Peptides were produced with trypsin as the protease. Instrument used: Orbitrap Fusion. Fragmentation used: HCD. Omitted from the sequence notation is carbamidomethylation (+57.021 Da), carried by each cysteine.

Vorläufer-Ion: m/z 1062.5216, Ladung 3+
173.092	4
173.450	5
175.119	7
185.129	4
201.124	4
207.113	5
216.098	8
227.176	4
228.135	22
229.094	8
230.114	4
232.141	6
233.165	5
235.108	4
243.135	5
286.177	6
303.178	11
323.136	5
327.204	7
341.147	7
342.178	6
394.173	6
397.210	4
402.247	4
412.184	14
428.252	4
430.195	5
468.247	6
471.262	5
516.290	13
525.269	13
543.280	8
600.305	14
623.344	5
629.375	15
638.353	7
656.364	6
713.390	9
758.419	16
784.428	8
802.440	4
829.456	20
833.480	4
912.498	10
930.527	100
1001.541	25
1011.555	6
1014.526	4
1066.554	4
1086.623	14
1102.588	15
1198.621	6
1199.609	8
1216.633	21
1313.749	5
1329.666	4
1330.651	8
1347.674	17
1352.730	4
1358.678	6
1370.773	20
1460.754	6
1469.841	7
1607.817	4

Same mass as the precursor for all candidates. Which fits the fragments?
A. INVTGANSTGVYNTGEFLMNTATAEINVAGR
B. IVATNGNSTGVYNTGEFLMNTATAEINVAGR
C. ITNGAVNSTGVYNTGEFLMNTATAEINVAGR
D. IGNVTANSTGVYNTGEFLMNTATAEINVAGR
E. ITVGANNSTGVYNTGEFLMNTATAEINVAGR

INVTGANSTGVYNTGEFLMNTATAEINVAGR, option A. Count the b and y ions that match: 18 for A, 15 for B, 15 for C, 15 for D and 15 for E.

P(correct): 99%
Ion assignments: 1001.541 (y10), 228.135 (b2), 1216.633 (y12), 829.456 (y8), 1347.674 (y13), 758.419 (y7), 629.375 (y6), 1102.588 (y11), 600.305 (y12-NH3^2), 516.290 (y5), 303.178 (y3), 912.498 (y9-H2O), 1330.651 (y13-NH3), 216.098 (internal NT), 543.280 (y11-NH3^2), 1199.609 (y12-NH3), 327.204 (b3), 175.119 (y1), 232.141 (y2), 342.178 (internal NVAG), 1460.754 (y14), 468.247 (b5-NH3), 1198.621 (y12-H2O), 243.135 (internal EI), 1329.666 (y13-H2O), 402.247 (y4), 428.252 (b4), 201.124 (internal VT), 1607.817 (y15), 173.092 (internal TA), 1014.526 (b11), 230.114 (internal TGA)
Likely also present: EQTALLVGGGIGVPPLYELAK/2 at m/z 1063.10, with 430.195 (b4), 623.344 (y5), 656.364 (b6), 833.480 (y7), 930.527 (y8), 1086.623 (y10), 1313.749 (y13), 1370.773 (y14), 1469.841 (y15)